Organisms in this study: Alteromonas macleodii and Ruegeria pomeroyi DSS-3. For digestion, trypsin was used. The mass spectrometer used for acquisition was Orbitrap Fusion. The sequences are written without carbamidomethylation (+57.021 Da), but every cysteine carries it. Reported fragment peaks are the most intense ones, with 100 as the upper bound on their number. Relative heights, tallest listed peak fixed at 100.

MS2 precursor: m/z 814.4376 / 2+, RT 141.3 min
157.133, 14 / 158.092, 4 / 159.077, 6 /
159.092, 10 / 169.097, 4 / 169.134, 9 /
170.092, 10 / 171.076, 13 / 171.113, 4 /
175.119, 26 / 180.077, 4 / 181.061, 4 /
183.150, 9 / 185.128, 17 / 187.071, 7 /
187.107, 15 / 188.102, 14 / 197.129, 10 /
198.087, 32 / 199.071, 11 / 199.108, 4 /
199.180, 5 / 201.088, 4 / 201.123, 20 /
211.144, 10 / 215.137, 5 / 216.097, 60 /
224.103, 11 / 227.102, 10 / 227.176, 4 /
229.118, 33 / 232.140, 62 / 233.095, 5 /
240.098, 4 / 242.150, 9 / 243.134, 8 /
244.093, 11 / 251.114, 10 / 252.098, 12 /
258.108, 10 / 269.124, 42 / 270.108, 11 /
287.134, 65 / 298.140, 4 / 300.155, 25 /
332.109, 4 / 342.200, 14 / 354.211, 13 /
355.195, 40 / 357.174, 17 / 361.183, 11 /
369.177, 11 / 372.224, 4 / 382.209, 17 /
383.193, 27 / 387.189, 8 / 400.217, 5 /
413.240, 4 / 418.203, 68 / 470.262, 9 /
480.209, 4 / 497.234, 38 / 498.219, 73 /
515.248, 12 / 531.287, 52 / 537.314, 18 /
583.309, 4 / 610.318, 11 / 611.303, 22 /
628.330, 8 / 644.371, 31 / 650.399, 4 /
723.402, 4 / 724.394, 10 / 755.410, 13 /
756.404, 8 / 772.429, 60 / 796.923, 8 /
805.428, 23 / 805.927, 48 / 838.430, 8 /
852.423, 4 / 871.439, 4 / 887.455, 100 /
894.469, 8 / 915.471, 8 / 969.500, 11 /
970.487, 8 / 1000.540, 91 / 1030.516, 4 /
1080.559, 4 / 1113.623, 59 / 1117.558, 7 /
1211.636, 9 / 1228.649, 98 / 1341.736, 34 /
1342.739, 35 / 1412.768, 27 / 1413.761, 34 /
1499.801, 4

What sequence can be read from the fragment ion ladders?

The precursor, m/z 814.4376 with charge state 2+, has neutral mass 1626.861 Da.

Start at 19.018 (water plus a proton) and follow the y series from the C-terminus:
y1 175.119: +156.101 = R
y2 232.140: +57.021 = G
y3 361.183: +129.043 = E
y4 418.203: +57.020 = G
y5 531.287: +113.084 = L/I
y6 644.371: +113.084 = L/I
y7 772.429: +128.058 = Q
y8 887.455: +115.026 = D
y9 1000.540: +113.085 = L/I
y10 1113.623: +113.083 = L/I
y11 1228.649: +115.026 = D
y12 1341.736: +113.087 = L/I
y13 1412.768: +71.032 = A
y14 1499.801: +87.033 = S
MH+ exceeds the last y ion by 128.07, corresponding to Q

The b ions, taken from the N-terminus, build up from a proton (1.007):
b2 216.097: +215.090 = a mass that would fit N + T, or Q + S
b3 287.134: +71.037 = A
b4 400.217: +113.083 = L/I
b5 515.248: +115.031 = D
b6 628.330: +113.082 = L/I

QSAIDLLDQILGEGR is the matched peptide, and its calculated mass is 1626.858 Da. The mass differences alone cannot distinguish L from I.

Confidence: very strong, 99%
Fragment matches: {"internal AI-CO": 157.13, "y1-NH3": 158.09, "internal SA": 159.08, "internal LG": 171.11, "y1": 175.12, "internal AI": 185.13, "internal GE": 187.07, "a2": 188.10, "b2-H2O": 198.09, "b2-NH3": 199.07, "internal LL-CO": 199.18, "internal ID-CO": 201.12, "b2": 216.10, "internal LL": 227.18, "internal ID": 229.12, "y2": 232.14, "internal QI": 242.15, "internal DQ": 244.09, "b3-H2O": 269.12, "b3-NH3": 270.11, "b3": 287.13, "internal AID": 300.16, "internal IDL": 342.20, "internal LDQ": 357.17, "y3": 361.18, "a4": 372.22, "b4-H2O": 382.21, "b4-NH3": 383.19, "internal SAID": 387.19, "b4": 400.22, "internal AIDL": 413.24, "y4": 418.20, "internal LLDQ": 470.26, "b5-H2O": 497.23, "b5-NH3": 498.22, "b5": 515.25, "y5": 531.29, "b6-H2O": 610.32, "b6-NH3": 611.30, "b6": 628.33, "y6": 644.37, "b7-H2O": 723.40, "y7-NH3": 755.41, "y7": 772.43, "parent-H2O++": 805.43, "parent-NH3++": 805.93, "b8-H2O": 838.43, "y8": 887.46, "y9": 1000.54, "b10-NH3": 1080.56, "y10": 1113.62, "y11": 1228.65, "y12": 1341.74, "y12 isotope": 1342.74, "y13": 1412.77, "y13 isotope": 1413.76, "y14": 1499.80}